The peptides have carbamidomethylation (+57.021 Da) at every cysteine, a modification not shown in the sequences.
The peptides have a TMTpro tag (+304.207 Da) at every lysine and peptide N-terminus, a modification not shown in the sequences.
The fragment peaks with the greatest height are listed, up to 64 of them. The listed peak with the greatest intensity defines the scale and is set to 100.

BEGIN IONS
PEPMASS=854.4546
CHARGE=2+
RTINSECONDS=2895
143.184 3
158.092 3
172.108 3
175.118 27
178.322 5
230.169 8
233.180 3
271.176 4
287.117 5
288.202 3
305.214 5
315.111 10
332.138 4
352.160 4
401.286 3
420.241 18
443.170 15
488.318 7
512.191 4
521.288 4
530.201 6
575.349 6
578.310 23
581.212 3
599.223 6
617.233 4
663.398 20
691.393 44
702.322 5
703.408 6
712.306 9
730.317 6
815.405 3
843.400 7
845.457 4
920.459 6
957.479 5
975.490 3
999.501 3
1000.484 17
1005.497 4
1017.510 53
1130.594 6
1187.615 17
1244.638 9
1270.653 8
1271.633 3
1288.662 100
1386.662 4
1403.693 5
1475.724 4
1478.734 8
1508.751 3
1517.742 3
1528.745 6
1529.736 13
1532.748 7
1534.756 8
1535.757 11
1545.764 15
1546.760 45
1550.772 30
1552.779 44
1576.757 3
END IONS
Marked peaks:
  175.12 y_1 +R
  288.20 y_2 +L
  401.29 y_3 +L
  488.32 y_4 +S
  575.35 y_5 +S
  703.41 y_6 +Q
  920.46 y_8 +GC
  1017.51 y_9 +P
  1130.59 y_10 +L
  1187.62 y_11 +G
  1288.66 y_12 +T
  420.24 b_1 +D
  521.29 b_2 +T
  578.31 b_3 +G
  691.39 b_4 +L
  1005.50 b_7 +PGC
  158.09 y_1-NH3
  271.18 y_2-NH3
  999.50 y_9-H2O
  1000.48 y_9-NH3
  1270.65 y_12-H2O
  1271.63 y_12-NH3
  663.40 a_4
  315.11 int. PGC
  443.17 int. PGCQ
  530.20 int. PGCQS
  617.23 int. PGCQSS
  305.21 intact tag
Putative peptide: DTGLPGCQSSLLR
Match confidence: 99%
Formula: C65[13C]7H123N19[15N]2O24S | Calculated monoisotopic mass: 1706.8946 Da | Mass error: +0.0 ppm | Intensity explained: 58% | Cleavages seen: 11 of 12 | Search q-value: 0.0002

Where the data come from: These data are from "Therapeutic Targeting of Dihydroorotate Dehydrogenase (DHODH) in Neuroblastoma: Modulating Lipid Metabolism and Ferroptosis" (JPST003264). The sample derives from Homo sapiens. The digesting enzyme was trypsin. Instrument and fragmentation method: Orbitrap Fusion Lumos, HCD.